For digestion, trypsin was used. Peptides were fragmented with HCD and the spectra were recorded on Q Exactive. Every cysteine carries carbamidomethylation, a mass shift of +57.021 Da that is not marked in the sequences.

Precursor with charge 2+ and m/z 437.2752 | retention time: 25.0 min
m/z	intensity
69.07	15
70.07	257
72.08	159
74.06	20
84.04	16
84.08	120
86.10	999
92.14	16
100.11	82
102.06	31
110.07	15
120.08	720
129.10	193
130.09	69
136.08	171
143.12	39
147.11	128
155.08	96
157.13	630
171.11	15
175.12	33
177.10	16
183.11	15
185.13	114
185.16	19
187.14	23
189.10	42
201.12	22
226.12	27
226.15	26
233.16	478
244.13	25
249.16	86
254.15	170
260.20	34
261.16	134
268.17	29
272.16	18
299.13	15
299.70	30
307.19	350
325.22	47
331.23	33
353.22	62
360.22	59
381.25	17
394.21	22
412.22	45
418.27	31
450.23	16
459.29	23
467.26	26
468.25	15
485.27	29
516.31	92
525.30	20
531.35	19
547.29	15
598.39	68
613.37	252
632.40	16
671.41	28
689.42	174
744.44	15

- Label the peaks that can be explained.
  147.11: y1 +K, 260.20: y2 +L, 331.23: y3 +A, 418.27: y4 +S, 531.35: y5 +I, 632.40: y6 +T, 689.42: y7 +G, 185.13: b2 +AI, 129.10: y1-H2O, 130.09: y1-NH3, 201.12: y4-NH3^2, 671.41: y7-H2O, 525.30: b6-H2O, 157.13: a2, 254.15: internal IGT-H2O, 272.16: internal IGT, 74.06: immonium T, 84.08: immonium K-NH3, 86.10: immonium L/I

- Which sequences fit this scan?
  #1 AIGTISALK	0.99
Likely also present: FLPGVVNK [z=2] - 261.16: y2, 360.22: y3, 459.29: y4, 516.31: y5, 613.37: b6